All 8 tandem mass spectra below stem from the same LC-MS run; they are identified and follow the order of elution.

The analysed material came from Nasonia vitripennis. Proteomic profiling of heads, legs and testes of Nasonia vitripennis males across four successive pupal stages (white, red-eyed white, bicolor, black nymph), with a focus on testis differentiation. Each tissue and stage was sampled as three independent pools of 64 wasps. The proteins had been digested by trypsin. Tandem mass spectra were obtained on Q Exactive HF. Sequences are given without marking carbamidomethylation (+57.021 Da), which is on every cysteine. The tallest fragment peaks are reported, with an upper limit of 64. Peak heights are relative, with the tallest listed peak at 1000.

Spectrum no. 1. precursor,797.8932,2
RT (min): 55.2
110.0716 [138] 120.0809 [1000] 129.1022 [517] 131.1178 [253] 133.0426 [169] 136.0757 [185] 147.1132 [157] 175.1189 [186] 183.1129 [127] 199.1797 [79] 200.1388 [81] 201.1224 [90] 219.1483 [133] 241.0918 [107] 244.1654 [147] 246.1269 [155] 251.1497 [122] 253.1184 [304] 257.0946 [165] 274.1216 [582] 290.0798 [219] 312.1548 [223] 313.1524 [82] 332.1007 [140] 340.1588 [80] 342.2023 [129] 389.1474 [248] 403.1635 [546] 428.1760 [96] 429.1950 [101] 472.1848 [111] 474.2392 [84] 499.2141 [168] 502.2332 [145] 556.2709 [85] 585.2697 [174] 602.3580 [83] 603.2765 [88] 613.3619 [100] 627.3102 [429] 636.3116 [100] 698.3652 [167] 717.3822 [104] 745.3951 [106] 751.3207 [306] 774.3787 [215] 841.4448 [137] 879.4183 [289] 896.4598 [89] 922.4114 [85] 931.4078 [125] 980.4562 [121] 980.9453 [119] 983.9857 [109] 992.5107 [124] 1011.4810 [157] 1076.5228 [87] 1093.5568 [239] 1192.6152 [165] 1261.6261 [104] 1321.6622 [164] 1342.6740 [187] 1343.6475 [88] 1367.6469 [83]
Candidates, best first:
#1 ICEVTIKPTNDAFS | 0.99
Elemental formula: C69H111N17O24S | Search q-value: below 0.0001 | Observed mass: 1593.772 Da
Assignments:
F immonium: 120.0809
C(cam) immonium: 133.0426
int. VT-H2O: 183.1129
int. VT: 201.1224
a2: 246.1269
y2: 253.1184
b2: 274.1216
int. CE: 290.0798
int. PTN: 313.1524
int. CEV: 389.1474
b3: 403.1635
int. PTND: 428.1760
a4: 474.2392
int. PTNDA: 499.2141
b4: 502.2332
b5-H2O: 585.2697
b5: 603.2765
b11-H2O++: 627.3102
b11++: 636.3116
b6-H2O: 698.3652
y7: 751.3207
y8: 879.4183
y9: 992.5107
y10-NH3: 1076.5228
y10: 1093.5568
y11: 1192.6152
y12: 1321.6622
b12: 1342.6740

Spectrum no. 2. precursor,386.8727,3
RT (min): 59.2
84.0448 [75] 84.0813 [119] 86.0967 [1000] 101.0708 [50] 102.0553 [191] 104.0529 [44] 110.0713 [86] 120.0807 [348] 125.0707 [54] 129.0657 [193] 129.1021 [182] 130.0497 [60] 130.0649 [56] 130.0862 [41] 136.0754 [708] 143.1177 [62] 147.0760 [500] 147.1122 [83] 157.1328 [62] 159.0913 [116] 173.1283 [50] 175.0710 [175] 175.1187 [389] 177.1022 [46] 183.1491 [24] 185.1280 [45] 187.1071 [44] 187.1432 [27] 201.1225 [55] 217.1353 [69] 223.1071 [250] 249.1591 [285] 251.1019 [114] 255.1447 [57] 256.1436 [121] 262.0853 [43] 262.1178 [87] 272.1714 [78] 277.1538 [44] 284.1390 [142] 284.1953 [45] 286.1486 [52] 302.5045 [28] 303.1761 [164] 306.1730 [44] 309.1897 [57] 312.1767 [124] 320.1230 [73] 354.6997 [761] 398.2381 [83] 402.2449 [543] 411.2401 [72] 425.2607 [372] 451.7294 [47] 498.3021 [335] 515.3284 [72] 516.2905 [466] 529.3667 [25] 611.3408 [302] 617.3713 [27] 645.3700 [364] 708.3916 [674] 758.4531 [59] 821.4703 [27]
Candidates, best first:
#1 SSYLPWLHR | 0.99
Elemental formula: C55H79N15O13 | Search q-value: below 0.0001 | Observed mass: 1157.596 Da
Assignments:
L/I immonium: 86.0967
H immonium: 110.0713
Y immonium: 136.0754
a2: 147.0760
W immonium: 159.0913
b2: 175.0710
y1: 175.1187
int. SY-CO: 223.1071
int. YL-CO: 249.1591
int. SY: 251.1019
int. PW-CO: 256.1436
int. YL: 277.1538
int. PW: 284.1390
y4++: 306.1730
y2: 312.1767
b3-H2O: 320.1230
y5++: 354.6997
y6++: 411.2401
y3: 425.2607
y4: 611.3408
y5: 708.3916
y6: 821.4703
Probably co-isolated: IRIDFIVQR (3+), giving y2 303.1761, y3 402.2449, b4 498.3021, y4 515.3284, b5 645.3700, b6 758.4531

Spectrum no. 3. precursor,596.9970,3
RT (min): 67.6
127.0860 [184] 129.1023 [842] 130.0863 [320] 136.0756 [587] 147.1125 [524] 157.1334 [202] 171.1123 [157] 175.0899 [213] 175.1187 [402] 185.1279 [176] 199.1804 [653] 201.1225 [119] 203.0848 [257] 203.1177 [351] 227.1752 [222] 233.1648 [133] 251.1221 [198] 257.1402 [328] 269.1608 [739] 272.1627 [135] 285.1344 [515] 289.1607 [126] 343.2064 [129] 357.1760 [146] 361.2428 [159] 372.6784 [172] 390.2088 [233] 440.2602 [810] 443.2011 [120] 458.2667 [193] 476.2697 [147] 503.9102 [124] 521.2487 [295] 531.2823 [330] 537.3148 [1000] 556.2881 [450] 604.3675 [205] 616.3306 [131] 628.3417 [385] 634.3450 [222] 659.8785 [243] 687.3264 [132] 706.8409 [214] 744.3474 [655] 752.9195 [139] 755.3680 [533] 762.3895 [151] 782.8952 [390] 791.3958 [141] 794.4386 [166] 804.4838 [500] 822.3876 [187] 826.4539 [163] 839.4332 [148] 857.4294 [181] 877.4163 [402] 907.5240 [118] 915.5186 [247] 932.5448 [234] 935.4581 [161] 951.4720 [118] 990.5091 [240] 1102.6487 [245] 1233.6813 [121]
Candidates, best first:
#1 HFSALMGLQSLKDTIK | 0.99
Elemental formula: C80H133N21O23S | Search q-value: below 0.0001 | Observed mass: 1787.969 Da
Assignments:
y1-H2O: 129.1023
y1-NH3: 130.0863
y1: 147.1125
a2: 257.1402
b2: 285.1344
y3: 361.2428
b7++: 372.6784
b4: 443.2011
y4-H2O: 458.2667
y4: 476.2697
b5: 556.2881
y5: 604.3675
b6: 687.3264
b7: 744.3474
y14++: 752.9195
y7: 804.4838
y15++: 826.4539
b8-H2O: 839.4332
b8: 857.4294
y8-NH3: 915.5186
y8: 932.5448
y10: 1102.6487
y11: 1233.6813

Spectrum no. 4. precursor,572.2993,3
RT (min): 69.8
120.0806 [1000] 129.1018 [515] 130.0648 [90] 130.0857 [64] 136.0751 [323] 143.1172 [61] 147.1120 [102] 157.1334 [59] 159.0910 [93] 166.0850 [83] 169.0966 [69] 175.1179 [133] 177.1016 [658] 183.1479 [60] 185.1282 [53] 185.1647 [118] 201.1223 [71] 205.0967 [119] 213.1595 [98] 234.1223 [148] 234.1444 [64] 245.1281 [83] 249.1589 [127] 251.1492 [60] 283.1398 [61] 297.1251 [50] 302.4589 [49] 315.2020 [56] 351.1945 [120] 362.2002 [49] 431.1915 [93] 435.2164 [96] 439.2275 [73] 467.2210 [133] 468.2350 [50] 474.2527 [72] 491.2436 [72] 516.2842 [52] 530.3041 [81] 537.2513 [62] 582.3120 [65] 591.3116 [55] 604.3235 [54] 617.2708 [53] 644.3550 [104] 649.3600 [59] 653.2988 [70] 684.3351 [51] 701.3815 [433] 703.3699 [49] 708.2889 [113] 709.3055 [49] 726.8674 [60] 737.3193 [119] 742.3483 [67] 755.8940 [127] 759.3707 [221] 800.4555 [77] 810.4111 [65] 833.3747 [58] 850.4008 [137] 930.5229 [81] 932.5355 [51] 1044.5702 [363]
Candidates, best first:
#1 GFTDIHPFVPLEQSK | 0.99
Elemental formula: C80H119N19O23 | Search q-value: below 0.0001 | Observed mass: 1713.876 Da
Assignments:
F immonium: 120.0806
y1-H2O: 129.1018
y1-NH3: 130.0857
y1: 147.1120
a2: 177.1016
b2: 205.0967
y2: 234.1444
int. PF: 245.1281
int. IH: 251.1492
y6++: 351.1945
y3: 362.2002
int. TDIH: 467.2210
y4: 491.2436
y10-H2O++: 582.3120
y10++: 591.3116
y5: 604.3235
b6-H2O: 653.2988
y6: 701.3815
y13++: 755.8940
y7: 800.4555
y9: 1044.5702

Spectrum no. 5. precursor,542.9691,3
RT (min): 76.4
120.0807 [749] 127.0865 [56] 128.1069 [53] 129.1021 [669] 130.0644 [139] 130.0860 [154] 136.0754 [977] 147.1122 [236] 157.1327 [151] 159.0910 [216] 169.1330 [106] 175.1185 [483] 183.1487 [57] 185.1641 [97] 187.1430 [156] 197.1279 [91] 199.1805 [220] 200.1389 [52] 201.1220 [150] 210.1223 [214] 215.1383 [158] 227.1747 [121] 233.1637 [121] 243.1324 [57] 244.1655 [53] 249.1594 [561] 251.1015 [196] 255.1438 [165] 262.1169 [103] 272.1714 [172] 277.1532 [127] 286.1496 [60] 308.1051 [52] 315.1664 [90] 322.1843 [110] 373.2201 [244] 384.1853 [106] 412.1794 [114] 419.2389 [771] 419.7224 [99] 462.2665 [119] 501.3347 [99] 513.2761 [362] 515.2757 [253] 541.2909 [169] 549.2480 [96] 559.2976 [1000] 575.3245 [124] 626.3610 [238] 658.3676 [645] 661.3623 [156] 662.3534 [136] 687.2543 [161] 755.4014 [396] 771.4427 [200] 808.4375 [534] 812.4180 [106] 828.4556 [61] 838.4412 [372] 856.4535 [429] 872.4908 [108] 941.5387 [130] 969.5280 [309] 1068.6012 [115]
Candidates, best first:
#1 RLQDLETLVWTPR | 0.99
Elemental formula: C73H119N21O21 | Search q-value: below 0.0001 | Observed mass: 1625.885 Da
Assignments:
b2-NH3++: 127.0865
W immonium: 159.0910
y1: 175.1185
y2-NH3: 255.1438
y2: 272.1714
y3: 373.2201
b7-H2O++: 419.7224
b4: 513.2761
y4-H2O: 541.2909
y4: 559.2976
b5: 626.3610
y5: 658.3676
b6: 755.4014
y6: 771.4427
a7: 828.4556
b7-H2O: 838.4412
b7: 856.4535
y7: 872.4908
a8: 941.5387
b8: 969.5280
b9: 1068.6012

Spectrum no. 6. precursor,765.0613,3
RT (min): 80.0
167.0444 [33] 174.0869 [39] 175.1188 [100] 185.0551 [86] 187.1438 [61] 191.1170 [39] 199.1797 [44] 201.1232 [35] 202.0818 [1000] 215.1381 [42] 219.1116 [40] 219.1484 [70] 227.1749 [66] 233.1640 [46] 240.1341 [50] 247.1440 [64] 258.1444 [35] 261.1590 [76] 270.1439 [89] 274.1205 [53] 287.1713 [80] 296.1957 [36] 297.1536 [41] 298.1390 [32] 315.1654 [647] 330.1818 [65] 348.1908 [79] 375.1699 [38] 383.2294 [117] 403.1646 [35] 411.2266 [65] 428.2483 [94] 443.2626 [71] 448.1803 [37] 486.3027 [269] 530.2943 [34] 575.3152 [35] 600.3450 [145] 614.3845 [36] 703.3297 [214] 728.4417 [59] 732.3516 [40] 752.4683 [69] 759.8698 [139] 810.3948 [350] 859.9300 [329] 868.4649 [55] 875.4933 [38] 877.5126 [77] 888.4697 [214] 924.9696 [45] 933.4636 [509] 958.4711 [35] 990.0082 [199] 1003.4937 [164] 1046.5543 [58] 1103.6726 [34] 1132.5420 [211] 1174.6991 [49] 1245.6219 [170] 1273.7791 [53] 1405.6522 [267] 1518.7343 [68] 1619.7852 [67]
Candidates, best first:
#1 SNLLFVTICLEDCKNPTIR | 0.99
Elemental formula: C99H165N27O31S2 | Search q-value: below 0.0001 | Observed mass: 2292.162 Da
Assignments:
a2: 174.0869
y1: 175.1188
b2-NH3: 185.0551
int. TI-CO: 187.1438
int. LL-CO: 199.1797
int. VT: 201.1232
b2: 202.0818
int. TI: 215.1381
int. FV-CO: 219.1484
int. LL: 227.1749
int. LF-CO: 233.1640
int. FV: 247.1440
int. LF: 261.1590
int. IC: 274.1205
a3: 287.1713
b3-H2O: 297.1536
b3-NH3: 298.1390
b3: 315.1654
int. FVT-H2O: 330.1818
int. FVT: 348.1908
int. TIC: 375.1699
int. CLE: 403.1646
b4-NH3: 411.2266
b4: 428.2483
y4: 486.3027
b5: 575.3152
y5: 600.3450
y11++: 703.3297
y6: 728.4417
y12++: 759.8698
y13++: 810.3948
y14++: 859.9300
y7: 888.4697
y15++: 933.4636
y16++: 990.0082
y8: 1003.4937
y17++: 1046.5543
y9: 1132.5420
y10: 1245.6219
y11: 1405.6522
y12: 1518.7343
y13: 1619.7852

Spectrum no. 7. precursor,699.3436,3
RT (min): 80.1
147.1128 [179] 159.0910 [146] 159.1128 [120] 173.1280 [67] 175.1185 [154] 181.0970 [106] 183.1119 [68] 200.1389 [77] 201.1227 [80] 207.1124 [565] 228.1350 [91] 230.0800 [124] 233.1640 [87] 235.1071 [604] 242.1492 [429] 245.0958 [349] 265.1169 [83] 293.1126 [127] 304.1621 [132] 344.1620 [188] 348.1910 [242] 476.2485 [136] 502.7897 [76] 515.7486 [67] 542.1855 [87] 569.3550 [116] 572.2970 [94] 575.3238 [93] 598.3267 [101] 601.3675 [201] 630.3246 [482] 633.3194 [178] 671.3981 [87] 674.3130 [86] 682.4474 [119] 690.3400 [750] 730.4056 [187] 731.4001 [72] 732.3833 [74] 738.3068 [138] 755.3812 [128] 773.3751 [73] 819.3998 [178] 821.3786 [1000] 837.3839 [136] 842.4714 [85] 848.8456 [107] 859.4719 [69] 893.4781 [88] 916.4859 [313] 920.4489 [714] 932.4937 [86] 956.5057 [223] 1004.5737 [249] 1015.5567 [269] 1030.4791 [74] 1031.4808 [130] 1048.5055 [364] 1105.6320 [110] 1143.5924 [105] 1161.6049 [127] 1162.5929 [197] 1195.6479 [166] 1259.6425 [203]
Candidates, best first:
#1 YM[+15.9949]SSGPVVPM[+15.9949]VWEGLNAVK | 0.99
Elemental formula: C94H146N22O28S2 | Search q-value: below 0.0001 | Observed mass: 2095.009 Da
Assignments:
y1: 147.1128
W immonium: 159.0910
y3++: 159.1128
int. VPM[+15.9949]: 344.1620
b5: 542.1855
y11-CH4SO++: 598.3267
y6: 601.3675
y11++: 630.3246
b7-CH4SO: 674.3130
y7: 730.4056
b7: 738.3068
b8: 837.3839
y8: 916.4859
y9: 1015.5567
y10: 1162.5929
y11-CH4SO: 1195.6479
y11: 1259.6425
Probably co-isolated: SFLQVMGSLEER (2+), giving y1 175.1185, b2 235.1071, y2 304.1621, b3 348.1910, b4 476.2485, y5 633.3194, y6 690.3400, y7 821.3786, y8 920.4489, y9 1048.5055

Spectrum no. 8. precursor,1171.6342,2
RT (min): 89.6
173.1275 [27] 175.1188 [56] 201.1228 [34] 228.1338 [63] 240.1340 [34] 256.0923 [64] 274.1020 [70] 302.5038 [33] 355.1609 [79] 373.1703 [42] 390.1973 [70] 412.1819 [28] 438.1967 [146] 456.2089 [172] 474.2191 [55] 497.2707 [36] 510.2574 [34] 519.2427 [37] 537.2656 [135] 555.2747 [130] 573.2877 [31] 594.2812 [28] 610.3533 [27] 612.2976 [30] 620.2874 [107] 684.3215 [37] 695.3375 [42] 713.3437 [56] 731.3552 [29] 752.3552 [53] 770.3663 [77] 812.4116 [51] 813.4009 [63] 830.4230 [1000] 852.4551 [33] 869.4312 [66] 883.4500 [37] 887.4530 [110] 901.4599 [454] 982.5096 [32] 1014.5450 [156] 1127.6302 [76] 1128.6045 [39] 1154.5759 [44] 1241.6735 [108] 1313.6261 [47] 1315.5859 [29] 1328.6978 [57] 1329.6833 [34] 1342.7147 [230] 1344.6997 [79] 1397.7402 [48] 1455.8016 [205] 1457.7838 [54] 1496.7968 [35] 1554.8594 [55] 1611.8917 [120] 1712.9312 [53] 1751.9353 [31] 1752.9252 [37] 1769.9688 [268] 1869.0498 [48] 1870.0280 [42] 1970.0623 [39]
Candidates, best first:
#1 DGTVTVGTGVITNLLAPLTENEK | 0.90
Elemental formula: C101H172N26O37 | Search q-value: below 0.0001 | Observed mass: 2341.254 Da
Assignments:
int. TV-CO: 173.1275
int. TV: 201.1228
int. NL: 228.1338
b3-H2O: 256.0923
b3: 274.1020
b4-H2O: 355.1609
b4: 373.1703
y3: 390.1973
b5-H2O: 456.2089
b5: 474.2191
y4: 519.2427
b6-H2O: 555.2747
b6: 573.2877
b7-H2O: 612.2976
y5: 620.2874
int. PLTENE: 684.3215
b8-H2O: 713.3437
b8: 731.3552
b9-H2O: 770.3663
y7-H2O: 812.4116
y7-NH3: 813.4009
y7: 830.4230
b10-H2O: 869.4312
y8-H2O: 883.4500
b10: 887.4530
y8: 901.4599
b11-H2O: 982.5096
y9: 1014.5450
y10: 1127.6302
y11: 1241.6735
b14: 1328.6978
y12: 1342.7147
y13: 1455.8016
y14: 1554.8594
y15: 1611.8917
y16: 1712.9312
y17-H2O: 1751.9353
y17-NH3: 1752.9252
y17: 1769.9688
y18: 1869.0498
y19: 1970.0623